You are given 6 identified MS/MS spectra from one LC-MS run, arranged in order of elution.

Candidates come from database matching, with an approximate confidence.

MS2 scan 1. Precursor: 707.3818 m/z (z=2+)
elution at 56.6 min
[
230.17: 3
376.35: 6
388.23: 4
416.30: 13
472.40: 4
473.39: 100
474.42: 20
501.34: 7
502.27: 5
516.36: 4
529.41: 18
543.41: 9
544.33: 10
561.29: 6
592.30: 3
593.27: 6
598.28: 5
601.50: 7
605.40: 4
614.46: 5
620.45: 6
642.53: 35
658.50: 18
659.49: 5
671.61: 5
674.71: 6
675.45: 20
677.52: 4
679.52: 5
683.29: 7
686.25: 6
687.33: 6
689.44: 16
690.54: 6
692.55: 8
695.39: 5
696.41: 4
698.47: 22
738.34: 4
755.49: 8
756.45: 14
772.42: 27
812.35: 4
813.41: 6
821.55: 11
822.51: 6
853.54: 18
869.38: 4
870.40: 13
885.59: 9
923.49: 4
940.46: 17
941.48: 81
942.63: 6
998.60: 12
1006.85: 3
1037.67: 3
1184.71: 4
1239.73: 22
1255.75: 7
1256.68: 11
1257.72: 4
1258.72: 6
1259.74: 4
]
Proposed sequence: (tmt)-GELLPNPSSDR
Estimated probability: 0.99
Precursor mass error: +2.0 ppm
Peak assignments: 388.23 = a2; 416.30 = b2; 501.34 = a3; 529.41 = b3; 543.41 = y5-H2O; 544.33 = y5-NH3; 561.29 = y5; 614.46 = a4; 642.53 = b4; 675.45 = y6; 698.47 = parent-H2O++; 755.49 = y7-NH3; 772.42 = y7; 853.54 = b6; 885.59 = y8; 998.60 = y9; 1037.67 = b8; 1239.73 = b10

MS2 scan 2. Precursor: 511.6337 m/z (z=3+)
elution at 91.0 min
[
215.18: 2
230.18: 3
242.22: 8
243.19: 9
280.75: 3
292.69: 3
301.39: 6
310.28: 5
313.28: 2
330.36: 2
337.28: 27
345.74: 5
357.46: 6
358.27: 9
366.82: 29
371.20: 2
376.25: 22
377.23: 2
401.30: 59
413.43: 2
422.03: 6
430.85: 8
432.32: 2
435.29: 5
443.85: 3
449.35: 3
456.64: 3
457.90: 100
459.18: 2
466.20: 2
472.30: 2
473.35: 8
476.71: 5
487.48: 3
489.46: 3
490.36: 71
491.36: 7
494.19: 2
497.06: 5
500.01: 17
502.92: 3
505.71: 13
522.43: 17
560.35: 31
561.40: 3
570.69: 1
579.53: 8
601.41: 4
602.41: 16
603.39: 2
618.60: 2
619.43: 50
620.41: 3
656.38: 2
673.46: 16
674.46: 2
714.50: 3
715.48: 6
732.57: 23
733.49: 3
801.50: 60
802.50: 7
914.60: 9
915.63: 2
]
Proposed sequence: (tmt)-MAQLQLENK(tmt)
Estimated probability: 0.99
Precursor mass error: -0.3 ppm
Peak assignments: 310.28 = y3++; 337.28 = b4++; 366.82 = y4++; 376.25 = y1; 377.23 = y1 isotope; 401.30 = b5++; 430.85 = y5++; 432.32 = b2; 457.90 = b6++; 473.35 = y2-NH3; 487.48 = y6++; 490.36 = y2; 491.36 = y2 isotope; 505.71 = parent-H2O+++; 522.43 = b7++; 560.35 = b3; 561.40 = b3 isotope; 579.53 = b8++; 601.41 = y3-H2O; 602.41 = y3-NH3; 603.39 = y3-NH3 isotope; 619.43 = y3; 620.41 = y3 isotope; 673.46 = b4; 674.46 = b4 isotope; 714.50 = y4-H2O; 715.48 = y4-NH3; 732.57 = y4; 733.49 = y4 isotope; 801.50 = b5; 802.50 = b5 isotope; 914.60 = b6; 915.63 = b6 isotope

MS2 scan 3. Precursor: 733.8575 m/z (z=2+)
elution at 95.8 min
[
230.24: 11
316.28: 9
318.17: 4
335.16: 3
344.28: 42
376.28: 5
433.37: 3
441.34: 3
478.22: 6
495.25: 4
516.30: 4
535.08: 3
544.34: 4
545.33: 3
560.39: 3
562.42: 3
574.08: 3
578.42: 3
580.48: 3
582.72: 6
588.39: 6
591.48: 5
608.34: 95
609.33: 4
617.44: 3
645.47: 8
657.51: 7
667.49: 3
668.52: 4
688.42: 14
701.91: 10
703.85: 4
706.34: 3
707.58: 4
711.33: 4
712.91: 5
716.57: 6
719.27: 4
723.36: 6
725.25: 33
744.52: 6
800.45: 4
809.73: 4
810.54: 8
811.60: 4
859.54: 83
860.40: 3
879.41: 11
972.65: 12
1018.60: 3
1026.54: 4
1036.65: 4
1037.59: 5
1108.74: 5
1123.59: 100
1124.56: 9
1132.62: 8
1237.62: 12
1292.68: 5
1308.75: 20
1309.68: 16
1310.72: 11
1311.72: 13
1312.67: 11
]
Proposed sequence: (tmt)-NPFGVDIC(cam)C(cam)R
Estimated probability: 0.99
Precursor mass error: -0.3 ppm
Peak assignments: 316.28 = a1; 318.17 = y2-NH3; 335.16 = y2; 344.28 = b1; 441.34 = b2; 478.22 = y3-NH3; 495.25 = y3; 560.39 = a3; 562.42 = y9++; 588.39 = b3; 608.34 = y4; 609.33 = y4 isotope; 617.44 = a4; 645.47 = b4; 706.34 = y5-NH3; 716.57 = a5; 723.36 = y5; 725.25 = parent-H2O++; 744.52 = b5; 859.54 = b6; 860.40 = b6 isotope; 879.41 = y7; 972.65 = b7; 1026.54 = y8; 1123.59 = y9; 1124.56 = y9 isotope; 1132.62 = b8; 1292.68 = b9

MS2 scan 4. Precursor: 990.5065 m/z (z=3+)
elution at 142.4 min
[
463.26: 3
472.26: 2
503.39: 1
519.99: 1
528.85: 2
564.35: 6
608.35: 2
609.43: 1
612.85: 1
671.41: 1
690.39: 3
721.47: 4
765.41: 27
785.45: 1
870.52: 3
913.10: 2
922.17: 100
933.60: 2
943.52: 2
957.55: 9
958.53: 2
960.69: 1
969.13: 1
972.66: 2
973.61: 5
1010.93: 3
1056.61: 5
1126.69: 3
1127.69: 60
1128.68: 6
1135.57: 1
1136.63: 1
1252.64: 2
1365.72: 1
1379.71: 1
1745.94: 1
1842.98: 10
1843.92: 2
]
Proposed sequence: (tmt)-DASPANTGLAPPPTADQYPSVVLSTDR
Estimated probability: 0.90
Precursor mass error: -0.1 ppm
Peak assignments: 472.26 = b8++; 528.85 = b9++; 564.35 = b10++; 671.41 = b5; 690.39 = y6; 785.45 = b6; 913.10 = y17-H2O++; 922.17 = y17++; 943.52 = b8; 957.55 = y18++; 973.61 = y9; 1056.61 = b9; 1127.69 = b10; 1128.68 = b10 isotope; 1136.63 = y10; 1379.71 = y12; 1745.94 = y16; 1842.98 = y17; 1843.92 = y17 isotope

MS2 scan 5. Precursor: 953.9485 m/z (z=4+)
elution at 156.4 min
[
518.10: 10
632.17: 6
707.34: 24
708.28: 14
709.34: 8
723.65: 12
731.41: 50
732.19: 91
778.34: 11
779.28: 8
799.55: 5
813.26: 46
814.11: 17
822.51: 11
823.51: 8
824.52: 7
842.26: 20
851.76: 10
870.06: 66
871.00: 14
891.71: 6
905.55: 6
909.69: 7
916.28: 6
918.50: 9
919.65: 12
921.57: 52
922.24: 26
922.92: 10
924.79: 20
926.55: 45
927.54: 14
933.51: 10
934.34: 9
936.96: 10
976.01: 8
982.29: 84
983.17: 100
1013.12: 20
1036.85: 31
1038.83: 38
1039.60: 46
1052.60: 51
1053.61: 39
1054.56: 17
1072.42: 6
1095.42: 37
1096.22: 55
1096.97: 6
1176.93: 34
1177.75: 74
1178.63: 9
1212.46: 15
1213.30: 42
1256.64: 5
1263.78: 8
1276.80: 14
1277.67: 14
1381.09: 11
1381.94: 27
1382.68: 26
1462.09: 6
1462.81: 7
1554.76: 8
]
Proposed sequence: (tmt)-NSEYVTEPIQAYIIPSGDAHQSEYIAPC(cam)DC(cam)R
Estimated probability: 0.90
Precursor mass error: -0.3 ppm
Peak assignments: 707.34 = y5; 708.28 = y5 isotope; 778.34 = y6; 822.51 = b5; 905.55 = b6-H2O; 933.51 = y16++; 982.29 = y17++; 1038.83 = y18++; 1052.60 = b7; 1053.61 = b7 isotope; 1095.42 = y19++ or b18-H2O++; 1176.93 = y20++; 1212.46 = y21++; 1381.09 = y24++

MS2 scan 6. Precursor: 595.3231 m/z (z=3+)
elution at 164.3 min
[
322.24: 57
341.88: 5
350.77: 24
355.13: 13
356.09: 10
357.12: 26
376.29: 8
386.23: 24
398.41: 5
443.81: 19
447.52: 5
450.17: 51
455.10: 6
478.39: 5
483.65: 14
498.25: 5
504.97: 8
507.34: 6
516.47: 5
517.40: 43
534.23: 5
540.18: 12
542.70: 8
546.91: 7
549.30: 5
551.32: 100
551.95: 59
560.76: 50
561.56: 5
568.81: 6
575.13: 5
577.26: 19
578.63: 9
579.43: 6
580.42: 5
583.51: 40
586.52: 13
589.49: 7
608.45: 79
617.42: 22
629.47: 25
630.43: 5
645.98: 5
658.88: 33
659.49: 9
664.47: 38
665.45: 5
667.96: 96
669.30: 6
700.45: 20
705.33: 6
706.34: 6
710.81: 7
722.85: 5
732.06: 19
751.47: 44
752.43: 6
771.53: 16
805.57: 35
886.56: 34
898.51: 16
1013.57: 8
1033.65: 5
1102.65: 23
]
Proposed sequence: (tmt)-QASLAADFSITQFR
Estimated probability: 0.99
Precursor mass error: +0.4 ppm
Peak assignments: 322.24 = y2; 350.77 = b5++; 376.29 = y6++; 443.81 = b7++; 450.17 = y3 or y7++; 507.34 = y8++; 516.47 = b3; 517.40 = b8++; 542.70 = y9++; 551.32 = y4; 551.95 = b9-H2O++; 560.76 = b9++; 578.63 = y10++; 608.45 = b10-H2O++; 617.42 = b10++; 629.47 = b4; 630.43 = b4 isotope; 658.88 = b11-H2O++; 664.47 = y5; 665.45 = y5 isotope; 667.96 = b11++; 700.45 = b5; 732.06 = b12++; 751.47 = y6; 752.43 = y6 isotope; 771.53 = b6; 805.57 = b13++; 886.56 = b7; 898.51 = y7; 1013.57 = y8; 1033.65 = b8; 1102.65 = b9-H2O

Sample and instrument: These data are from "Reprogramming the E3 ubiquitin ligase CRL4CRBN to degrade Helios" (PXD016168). The analysed material came from Homo sapiens. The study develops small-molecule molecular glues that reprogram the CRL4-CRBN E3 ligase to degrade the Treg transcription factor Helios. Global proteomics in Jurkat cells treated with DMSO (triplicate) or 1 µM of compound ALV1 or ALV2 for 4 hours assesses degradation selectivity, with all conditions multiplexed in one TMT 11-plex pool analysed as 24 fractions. Recorded for this sample: run type: fraction series; strain: Jurkat; material: cells; health: T-cell acute lymphoblastic leukemia cell line; time: 4 hours; tmt channels: vehicle (DMSO) x3, ALV1 1 µM, ALV2 1 µM; fraction: 21. Proteins were proteolysed with trypsin. Instrument and fragmentation method: Orbitrap Fusion Lumos, CID. The fragment scans are low resolution (about ±0.5 m/z).